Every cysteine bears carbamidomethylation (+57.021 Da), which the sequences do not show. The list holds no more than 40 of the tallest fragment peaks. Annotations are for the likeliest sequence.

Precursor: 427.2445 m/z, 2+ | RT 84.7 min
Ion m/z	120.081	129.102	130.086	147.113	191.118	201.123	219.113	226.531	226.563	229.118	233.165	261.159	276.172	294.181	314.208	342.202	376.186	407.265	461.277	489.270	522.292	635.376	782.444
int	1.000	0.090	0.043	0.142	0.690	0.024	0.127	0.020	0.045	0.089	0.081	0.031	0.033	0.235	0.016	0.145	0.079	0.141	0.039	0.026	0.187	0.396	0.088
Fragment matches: 147.113 [y1], 294.181 [y2], 407.265 [y3], 522.292 [y4], 635.376 [y5], 782.444 [y6], 219.113 [b2], 129.102 [y1-H2O], 130.086 [y1-NH3], 276.172 [y2-H2O], 191.118 [a2], 201.123 [internal LD-CO], 229.118 [internal LD], 233.165 [internal FL-CO], 261.159 [internal FL], 342.202 [internal LDL], 376.186 [internal FLD], 489.270 [internal FLDL], 120.081 [imm F]
Peptide call: AFLDLFK (confident)
Calculated mass: 852.4745 Da | Mass error: -0.1 ppm | Matched intensity: 97% | Backbone bonds with an ion: 6 of 6

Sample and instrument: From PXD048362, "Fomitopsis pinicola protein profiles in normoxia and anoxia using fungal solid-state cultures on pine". Organism: Fomitopsis pinicola. Digestion protease: trypsin. Acquisition instrument: Orbitrap Exploris 480.